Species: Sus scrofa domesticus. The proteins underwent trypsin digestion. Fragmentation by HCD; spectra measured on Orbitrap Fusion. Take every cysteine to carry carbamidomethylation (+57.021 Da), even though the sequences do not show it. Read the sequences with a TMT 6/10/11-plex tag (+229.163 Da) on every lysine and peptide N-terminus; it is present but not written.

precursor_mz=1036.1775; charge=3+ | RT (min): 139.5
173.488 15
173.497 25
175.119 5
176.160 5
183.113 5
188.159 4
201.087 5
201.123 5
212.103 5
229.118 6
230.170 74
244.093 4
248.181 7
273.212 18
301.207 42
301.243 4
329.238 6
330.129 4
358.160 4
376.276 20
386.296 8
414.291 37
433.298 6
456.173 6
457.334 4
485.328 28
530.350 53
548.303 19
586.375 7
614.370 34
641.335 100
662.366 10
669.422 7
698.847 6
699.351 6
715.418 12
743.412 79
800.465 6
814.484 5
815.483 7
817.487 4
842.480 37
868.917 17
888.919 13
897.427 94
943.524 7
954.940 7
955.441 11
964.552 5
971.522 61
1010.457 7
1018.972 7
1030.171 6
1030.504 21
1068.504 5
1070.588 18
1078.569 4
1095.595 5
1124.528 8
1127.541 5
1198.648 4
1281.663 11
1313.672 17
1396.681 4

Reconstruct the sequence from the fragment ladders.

At charge 3+, a precursor m/z of 1036.1775 gives a neutral mass of 3105.511 Da.

y series (read from the C-terminus; start 19.018, water plus a proton):
y1 376.276: +357.258 = K(+229.16)
y2 433.298: +57.022 = G
y3 530.350: +97.052 = P
y5 817.487: +287.137 = a mass that would fit M + R, or T + W
y6 964.552: +147.065 = F
y7 1095.595: +131.043 = M
y 1281.663: +186.068 = a mass that would fit W, or A + D, or E + G
y 1396.681: +115.018 = D
Remainder from the last y ion to MH+: 1709.84 = a gap, not read here

b series (read from the N-terminus; start 1.007, a proton):
b1 301.207: +300.200 = A with the terminal +229.16
b2 414.291: +113.084 = L/I
b3 485.328: +71.037 = A
b4 614.370: +129.042 = E
b5 743.412: +129.042 = E
b6 842.480: +99.068 = V
b7 971.522: +129.042 = E
b8 1070.588: +99.066 = V
b9 1198.648: +128.060 = Q
b10 1313.672: +115.024 = D

The complement of y 1396.681 lies 397.17 from b 1313.672: a gap, not read here

Sequence with mass gaps: ALAEEVEVQD[397.17]D[186.068]MF[287.137]PGK. Mass does not tell L from I, so L stands for either.

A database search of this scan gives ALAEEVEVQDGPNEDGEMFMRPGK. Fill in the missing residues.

- GPNE: calculated 397.160, observed 397.17
- GE: calculated 186.064, observed 186.068
- MR: calculated 287.142, observed 287.137
The peptide's calculated mass is 3105.515 Da.

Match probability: 99%
Peak labels:
- 201.087: int AE
- 201.123: int EV-CO
- 212.103: int PN
- 229.118: int EV
- 230.170: cleaved tag
- 244.093: int QD
- 273.212: a1
- 301.207: b1
- 330.129: int AEE
- 358.160: int EEV
- 376.276: y1
- 386.296: a2
- 414.291: b2
- 433.298: y2
- 456.173: int PNED
- 457.334: a3
- 485.328: b3
- 530.350: y3
- 548.303: y7 2+
- 586.375: a4
- 614.370: b4
- 641.335: y9 2+
- 669.422: y4-NH3
- 698.847: y10 2+
- 699.351: y10 2+ iso1
- 715.418: a5
- 743.412: b5
- 800.465: y5-NH3
- 814.484: a6
- 817.487: y5
- 842.480: b6
- 868.917: y13 2+
- 888.919: y14-NH3 2+
- 897.427: y14 2+
- 943.524: a7
- 954.940: y15 2+
- 955.441: y15 2+ iso1
- 964.552: y6
- 971.522: b7
- 1010.457: y16-NH3 2+
- 1018.972: y16 2+
- 1030.171: parent-H2O 3+
- 1030.504: parent-NH3 3+
- 1068.504: y17 2+
- 1070.588: b8
- 1078.569: y7-NH3
- 1095.595: y7
- 1198.648: b9
- 1281.663: y9
- 1313.672: b10
- 1396.681: y10